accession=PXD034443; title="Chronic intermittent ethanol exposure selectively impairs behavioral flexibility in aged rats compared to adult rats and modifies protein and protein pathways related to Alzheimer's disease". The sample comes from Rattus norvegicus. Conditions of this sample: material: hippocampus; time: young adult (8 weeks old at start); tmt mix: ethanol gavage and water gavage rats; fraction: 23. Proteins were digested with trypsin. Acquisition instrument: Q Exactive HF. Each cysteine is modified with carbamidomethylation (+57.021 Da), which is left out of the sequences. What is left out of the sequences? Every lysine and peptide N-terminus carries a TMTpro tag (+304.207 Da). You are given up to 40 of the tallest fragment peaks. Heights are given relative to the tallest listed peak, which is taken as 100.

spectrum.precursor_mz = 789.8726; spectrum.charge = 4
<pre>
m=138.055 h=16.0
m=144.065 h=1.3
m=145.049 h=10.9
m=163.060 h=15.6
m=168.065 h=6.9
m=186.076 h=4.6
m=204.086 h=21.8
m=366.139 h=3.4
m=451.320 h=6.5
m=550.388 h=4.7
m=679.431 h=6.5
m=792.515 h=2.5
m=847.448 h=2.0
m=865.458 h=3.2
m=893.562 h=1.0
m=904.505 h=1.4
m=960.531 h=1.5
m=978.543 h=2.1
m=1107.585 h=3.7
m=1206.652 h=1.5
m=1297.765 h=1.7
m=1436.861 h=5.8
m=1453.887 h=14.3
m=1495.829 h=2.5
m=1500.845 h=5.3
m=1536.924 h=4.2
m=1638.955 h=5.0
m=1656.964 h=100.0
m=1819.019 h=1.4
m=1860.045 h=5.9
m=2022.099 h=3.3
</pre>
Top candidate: AN(+1702.58)ATIEVK, probability 90%
Monoisotopic mass: 3155.4611 Da
Share of listed intensity explained: 75%
Backbone bonds with an ion: 5 of 7
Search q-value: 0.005
From protein: Neuroplastin (Nptn, P97546)
Location: 227-234
Residues the ladder does not order: A1-A3
Assigned peaks: 138.055 (ox HexNAc fragment), 144.065 (ox HexNAc fragment), 168.065 (ox HexNAc-2H2O), 186.076 (ox HexNAc-H2O), 204.086 (ox HexNAc), 366.139 (ox HexHexNAc), 451.320 (y1), 550.388 (y2), 679.431 (y3), 792.515 (y4), 893.562 (y5), 904.505 (b6), 1453.887 (Y0), 1656.964 (Y1), 1860.045 (Y2), 2022.099 (Y3)